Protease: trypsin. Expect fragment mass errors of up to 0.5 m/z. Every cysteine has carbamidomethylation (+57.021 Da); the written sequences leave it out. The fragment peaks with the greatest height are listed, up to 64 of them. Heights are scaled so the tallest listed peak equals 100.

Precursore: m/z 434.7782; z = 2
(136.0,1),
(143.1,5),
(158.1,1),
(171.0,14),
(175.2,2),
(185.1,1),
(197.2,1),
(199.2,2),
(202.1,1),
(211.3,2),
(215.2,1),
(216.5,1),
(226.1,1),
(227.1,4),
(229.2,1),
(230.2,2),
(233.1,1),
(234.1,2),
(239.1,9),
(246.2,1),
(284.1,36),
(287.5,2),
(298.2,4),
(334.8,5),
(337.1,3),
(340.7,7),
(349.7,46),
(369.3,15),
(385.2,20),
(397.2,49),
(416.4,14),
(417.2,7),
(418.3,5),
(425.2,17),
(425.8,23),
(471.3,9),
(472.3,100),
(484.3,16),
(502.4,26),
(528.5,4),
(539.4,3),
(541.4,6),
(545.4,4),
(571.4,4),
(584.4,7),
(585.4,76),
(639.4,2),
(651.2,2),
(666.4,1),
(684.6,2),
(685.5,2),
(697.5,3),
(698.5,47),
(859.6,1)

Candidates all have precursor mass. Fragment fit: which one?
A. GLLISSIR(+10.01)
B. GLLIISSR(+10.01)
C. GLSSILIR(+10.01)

GLLISSIR(+10.01) (A).

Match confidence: very high, 99%
Identified fragments: a2 143.1, b2 171.0, y1 185.1, b3 284.1, y2 298.2, y6-18^2 340.7, y6^2 349.7, a4 369.3, y3 385.2, b4 397.2, precursor-18^2 425.8, y4 472.3, b5 484.3, b6 571.4, y5 585.4, y6 698.5